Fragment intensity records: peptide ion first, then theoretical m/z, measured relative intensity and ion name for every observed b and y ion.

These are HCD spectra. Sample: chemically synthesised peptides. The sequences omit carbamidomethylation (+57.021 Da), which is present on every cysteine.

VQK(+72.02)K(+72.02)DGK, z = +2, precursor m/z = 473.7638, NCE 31
[
147.113 = 7 y1+
204.134 = 31 y2+
228.134 = 33 b2+
314.687 = 1 b4++
319.161 = 17 y3+
360.200 = 6 y5++
400.711 = 1 b6++
424.230 = 16 y6++
428.250 = 10 b3+
519.277 = 30 y4+
628.366 = 1 b4+
719.393 = 100 y5+
743.393 = 2 b5+
847.452 = 20 y6+
]

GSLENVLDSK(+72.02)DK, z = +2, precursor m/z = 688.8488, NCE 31
[
145.061 = 6 b2+
147.113 = 33 y1+
258.145 = 17 b3+
262.140 = 26 y2+
387.187 = 11 b4+
462.256 = 15 y3+
501.230 = 9 b5+
549.288 = 45 y4+
558.283 = 1 b10++
560.280 = 4 y9++
600.299 = 24 b6+
664.315 = 45 y5+
713.383 = 2 b7+
777.399 = 100 y6+
876.467 = 30 y7+
990.510 = 51 y8+
1119.553 = 25 y9+
1230.585 = 1 b11+
]

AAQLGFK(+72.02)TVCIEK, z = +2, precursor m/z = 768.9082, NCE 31
[
143.081 = 41 b2+
147.113 = 63 y1+
271.140 = 100 b3+
276.155 = 15 y2+
384.224 = 7 b4+
389.239 = 17 y3+
441.246 = 4 b5+
445.243 = 4 b8++
588.314 = 10 b6+
633.842 = 2 y10++
749.386 = 1 y6+
788.430 = 1 b7+
]

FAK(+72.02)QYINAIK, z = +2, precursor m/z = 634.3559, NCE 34
[
147.113 = 100 y1+
219.113 = 36 b2+
260.197 = 50 y2+
331.234 = 16 y3+
412.221 = 7 b6++
419.229 = 83 b3+
425.245 = 10 y7++
445.277 = 57 y4+
525.303 = 20 y8++
547.287 = 11 b4+
558.361 = 35 y5+
710.351 = 8 b5+
721.424 = 100 y6+
849.483 = 75 y7+
1049.599 = 56 y8+
1120.636 = 17 y9+
]

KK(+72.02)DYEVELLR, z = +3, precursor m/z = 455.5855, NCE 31
[
144.605 = 1 y2++
175.119 = 40 y1+
222.626 = 1 b3++
288.203 = 23 y2+
304.158 = 1 b4++
315.203 = 3 y5++
329.218 = 5 b2+
368.679 = 4 b5++
401.287 = 53 y3+
444.245 = 18 b3+
530.330 = 100 y4+
607.309 = 25 b4+
629.398 = 39 y5+
736.351 = 55 b5+
758.441 = 1 y6+
835.420 = 9 b6+
964.462 = 3 b7+
1077.546 = 1 b8+
]

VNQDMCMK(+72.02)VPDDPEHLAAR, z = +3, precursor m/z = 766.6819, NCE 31
[
175.119 = 57 y1+
214.119 = 40 b2+
246.156 = 7 y2+
317.193 = 17 y3+
342.177 = 13 b3+
397.219 = 55 y7++
430.277 = 3 y4+
454.733 = 20 y8++
512.246 = 11 y9++
560.773 = 32 y10++
567.336 = 32 y5+
589.754 = 2 b9++
610.307 = 18 y11++
696.379 = 1 y6+
793.432 = 69 y7+
908.458 = 26 y8+
934.884 = 22 b15++
1023.485 = 2 y9+
1120.538 = 100 y10+
1178.500 = 2 b9+
1219.607 = 10 y11+
1419.723 = 10 y12+
]